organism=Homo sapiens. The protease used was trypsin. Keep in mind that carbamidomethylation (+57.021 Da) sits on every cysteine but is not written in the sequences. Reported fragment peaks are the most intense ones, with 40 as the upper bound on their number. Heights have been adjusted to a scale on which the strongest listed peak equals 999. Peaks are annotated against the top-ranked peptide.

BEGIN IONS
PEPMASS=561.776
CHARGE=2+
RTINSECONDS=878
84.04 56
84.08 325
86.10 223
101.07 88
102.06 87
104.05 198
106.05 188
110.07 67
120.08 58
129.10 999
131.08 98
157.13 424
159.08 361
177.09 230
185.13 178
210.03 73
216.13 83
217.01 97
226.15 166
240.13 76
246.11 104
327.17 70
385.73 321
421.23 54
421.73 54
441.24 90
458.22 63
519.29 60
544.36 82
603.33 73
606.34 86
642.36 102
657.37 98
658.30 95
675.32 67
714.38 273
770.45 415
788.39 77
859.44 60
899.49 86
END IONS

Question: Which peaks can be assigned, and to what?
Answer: [(106.05, "y1 +S"), (177.09, "y2 +A"), (185.13, "b2 +AL"), (657.37, "b6"), (788.39, "b7 +M"), (859.44, "b8 +A"), (159.08, "y2-H2O"), (246.11, "y3-H2O"), (157.13, "a2"), (84.04, "imm E-H2O"), (84.08, "imm K-NH3"), (86.10, "imm L/I"), (101.07, "imm Q"), (102.06, "imm E"), (104.05, "imm M")]

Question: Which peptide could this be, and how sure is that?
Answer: ALSKQEMASAS
ID confidence: 99%